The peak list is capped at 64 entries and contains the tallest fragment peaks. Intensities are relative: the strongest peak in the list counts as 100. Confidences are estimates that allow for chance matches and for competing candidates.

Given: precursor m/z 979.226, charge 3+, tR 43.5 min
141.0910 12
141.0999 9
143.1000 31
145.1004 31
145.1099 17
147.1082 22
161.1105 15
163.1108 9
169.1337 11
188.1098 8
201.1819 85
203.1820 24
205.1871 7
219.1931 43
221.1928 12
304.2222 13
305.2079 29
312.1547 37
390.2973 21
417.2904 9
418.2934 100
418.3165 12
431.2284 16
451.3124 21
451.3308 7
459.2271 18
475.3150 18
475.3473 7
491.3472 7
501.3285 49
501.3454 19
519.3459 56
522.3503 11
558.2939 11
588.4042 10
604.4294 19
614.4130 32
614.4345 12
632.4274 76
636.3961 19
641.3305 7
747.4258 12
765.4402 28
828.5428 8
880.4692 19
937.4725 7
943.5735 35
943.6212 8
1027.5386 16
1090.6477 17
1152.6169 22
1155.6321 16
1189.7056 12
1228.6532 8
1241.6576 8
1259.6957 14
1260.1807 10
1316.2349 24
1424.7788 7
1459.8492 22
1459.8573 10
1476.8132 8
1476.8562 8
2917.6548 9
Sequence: [iTRAQ8plex]-ITLPVDFVTADK[iTRAQ8plex]FDENAK[iTRAQ8plex]
Conf.: confident
Other candidates: n/a
Modified residues: an iTRAQ 8-plex tag on the N-terminus, an iTRAQ 8-plex tag on K12 and an iTRAQ 8-plex tag on K18 | Chemical formula: C113[13C]21H215N30[15N]3O39 | Theoretical neutral mass: 2934.6471 Da | Backbone bonds with an ion: 14 of 17 | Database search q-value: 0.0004 | Source protein: Phosphoglycerate kinase 1 (Pgk1, P09411) | Taxon: Mus musculus | Neutral mass: 2934.656 Da | Order not shown by the fragments: P4-V5, T9-D11
Explained peaks: 312.1547 (internal PVD), 390.2973 (a1), 418.2934 (b1), 451.3124 (y1), 491.3472 (a2), 501.3285 (b2-18), 519.3459 (b2), 522.3503 (y2), 558.2939 (internal PVDFV), 604.4294 (a3), 614.4130 (b3-18), 632.4274 (b3), 636.3961 (y3), 747.4258 (y4-18), 765.4402 (y4), 828.5428 (b5), 880.4692 (y5), 943.5735 (b6), 1027.5386 (y6), 1090.6477 (b7), 1152.6169 (y15(2+)), 1189.7056 (b8), 1259.6957 (y17(2+)), 1459.8492 (y7), 1476.8132 (b11)

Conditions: The biological material was derived from Mus musculus. Sample conditions: material: cultured fibroblast cells; time: 24 h treatment; medium: DMEM with 10% fetal bovine serum; mixed in run: normal NIH-3T3 and Ras-transformed NIH-3T3 cells treated with vehicle (DMSO), geldanamycin, PU-H71 or pochoxime A. Protein digestion was performed with trypsin. Instrument used: TripleTOF 5600.